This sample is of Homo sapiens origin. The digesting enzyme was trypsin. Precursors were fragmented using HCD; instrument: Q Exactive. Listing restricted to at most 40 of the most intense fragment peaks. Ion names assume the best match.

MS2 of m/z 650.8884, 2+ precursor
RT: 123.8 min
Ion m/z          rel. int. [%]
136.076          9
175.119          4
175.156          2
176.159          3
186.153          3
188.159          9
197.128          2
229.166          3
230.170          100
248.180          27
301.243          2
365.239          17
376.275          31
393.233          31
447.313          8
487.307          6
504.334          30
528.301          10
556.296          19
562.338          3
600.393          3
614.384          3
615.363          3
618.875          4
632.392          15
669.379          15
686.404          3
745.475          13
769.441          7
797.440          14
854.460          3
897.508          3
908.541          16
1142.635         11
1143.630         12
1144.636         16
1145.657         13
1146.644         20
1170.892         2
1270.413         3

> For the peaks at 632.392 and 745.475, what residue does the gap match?
Gap 113.083: leucine or isoleucine (L/I), residue mass 113.084.

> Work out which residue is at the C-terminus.
K (lysine).

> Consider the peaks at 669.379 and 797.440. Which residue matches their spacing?
With a residue mass of 128.059, glutamine (Q) matches the gap of 128.061.

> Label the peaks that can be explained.
376.275 y(1) | 447.313 y(2) | 504.334 y(3) | 632.392 y(4) | 745.475 y(5) | 908.541 y(6) | 393.233 b(1) | 556.296 b(2) | 669.379 b(3) | 797.440 b(4) | 854.460 b(5) | 487.307 y(3)-NH3 | 614.384 y(4)-H2O | 615.363 y(4)-NH3 | 365.239 a(1) | 528.301 a(2) | 769.441 a(4) | 136.076 imm Y | 230.170 whole tag

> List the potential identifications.
(+229.16)-YYLQGAK(+229.16)
Match confidence: very strong, 99%

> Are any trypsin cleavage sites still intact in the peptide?
None present.

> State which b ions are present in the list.
b1, b2, b3, b4 and b5.